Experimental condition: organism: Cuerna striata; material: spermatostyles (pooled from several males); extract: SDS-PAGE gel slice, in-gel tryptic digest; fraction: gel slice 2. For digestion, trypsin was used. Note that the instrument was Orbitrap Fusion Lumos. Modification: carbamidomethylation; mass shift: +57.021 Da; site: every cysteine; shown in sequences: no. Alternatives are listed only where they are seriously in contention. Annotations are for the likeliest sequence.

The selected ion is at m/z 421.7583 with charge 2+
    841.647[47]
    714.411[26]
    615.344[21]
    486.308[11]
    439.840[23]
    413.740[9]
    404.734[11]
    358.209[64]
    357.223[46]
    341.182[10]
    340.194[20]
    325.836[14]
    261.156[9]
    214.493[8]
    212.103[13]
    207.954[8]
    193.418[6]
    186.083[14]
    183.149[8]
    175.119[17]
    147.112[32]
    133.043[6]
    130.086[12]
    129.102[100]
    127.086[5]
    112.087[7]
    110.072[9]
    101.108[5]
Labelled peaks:
ion	m/z
y1	147.112
y2	261.156
y3	358.209
y4	486.308
y5	615.344
y6	714.411
y1-H2O	129.102
y1-NH3	130.086
y3-NH3	341.182
b6-NH3++	340.194
a1	101.108
Call: KVEKPNK
How sure: confident
PTMs: none; Elemental formula: C37H67N11O11; Monoisotopic mass: 841.5022 Da; Mass error: -0.1 ppm; Backbone bonds with an ion: 6 of 6; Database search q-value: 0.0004; Precursor neutral mass: 841.502 Da